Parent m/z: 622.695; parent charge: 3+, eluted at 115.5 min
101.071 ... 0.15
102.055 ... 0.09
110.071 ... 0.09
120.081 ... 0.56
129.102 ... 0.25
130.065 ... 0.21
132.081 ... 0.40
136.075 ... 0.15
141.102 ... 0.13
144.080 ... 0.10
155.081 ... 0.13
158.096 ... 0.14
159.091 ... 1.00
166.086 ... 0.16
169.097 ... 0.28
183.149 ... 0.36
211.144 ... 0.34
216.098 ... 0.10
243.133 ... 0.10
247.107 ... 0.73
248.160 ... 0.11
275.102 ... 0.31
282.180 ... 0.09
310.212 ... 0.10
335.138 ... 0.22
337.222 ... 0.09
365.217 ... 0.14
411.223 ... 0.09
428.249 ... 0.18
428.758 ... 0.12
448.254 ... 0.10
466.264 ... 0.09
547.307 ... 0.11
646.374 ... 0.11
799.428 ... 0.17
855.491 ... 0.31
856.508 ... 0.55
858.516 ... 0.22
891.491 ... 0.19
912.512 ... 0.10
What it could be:
1. KISQVQDIVPALELANK (possible, 60%)
Measured neutral mass: 1865.063 Da
Interpreted peaks: 855.491 [y8] | 129.102 [y1-H2O] | 428.249 [y8++] | 799.428 [b7] | 101.071 [imm Q] | 448.254 [b8-NH3++] | 912.512 [b8] | 102.055 [imm E]

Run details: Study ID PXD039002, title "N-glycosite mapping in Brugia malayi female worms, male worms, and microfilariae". Origin (species): Brugia malayi. Recorded for this sample: material: microfilariae; time: microfilariae; treatment: PNGase F deglycosylation in 18O water; extract: total tryptic peptides (no enrichment). Digest: trypsin. The measurements used Q Exactive as the mass spectrometer and HCD for fragmentation.